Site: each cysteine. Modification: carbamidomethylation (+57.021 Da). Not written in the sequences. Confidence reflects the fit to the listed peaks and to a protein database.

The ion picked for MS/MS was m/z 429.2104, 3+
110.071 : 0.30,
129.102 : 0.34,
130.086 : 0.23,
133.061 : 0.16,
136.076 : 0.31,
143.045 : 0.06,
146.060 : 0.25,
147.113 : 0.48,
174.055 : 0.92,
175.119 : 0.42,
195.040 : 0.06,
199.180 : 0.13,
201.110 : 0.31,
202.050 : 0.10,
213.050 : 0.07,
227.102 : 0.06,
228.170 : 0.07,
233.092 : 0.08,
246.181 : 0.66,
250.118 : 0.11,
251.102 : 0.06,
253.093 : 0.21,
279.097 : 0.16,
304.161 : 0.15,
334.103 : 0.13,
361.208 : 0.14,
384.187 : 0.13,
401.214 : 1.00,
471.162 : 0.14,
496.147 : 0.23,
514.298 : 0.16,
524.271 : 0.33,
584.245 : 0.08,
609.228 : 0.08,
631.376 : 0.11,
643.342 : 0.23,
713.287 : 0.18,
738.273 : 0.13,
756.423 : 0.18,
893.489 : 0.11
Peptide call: NYDHIEIPER 99%
Modified residues: none
Formula: C56H84N16O19
Calculated monoisotopic mass: 1284.6099 Da
Matched intensity: 38%
Cleavages seen: 7 of 9
Observed mass: 1284.609 Da
Annotated peaks: imm(H) (110.071); imm(Y) (136.076); y1 (175.119); y3++ (201.110); a2 (250.118); y2 (304.161); y3-NH3 (384.187); y3 (401.214); y4 (514.298); y5 (643.342); y6 (756.423); y7 (893.489)

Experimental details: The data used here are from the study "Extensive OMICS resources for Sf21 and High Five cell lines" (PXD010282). Species in the dataset: Spodoptera frugiperda and Trichoplusia ni. Sample conditions: strain: Sf21; material: cells; extract: tryptic peptides, high pH reversed-phase prefractionated; method: MaxQuant Andromeda peak list, HCD FTMS. Cleavage enzyme: trypsin. Note that fragments of known charge are reported as if singly charged.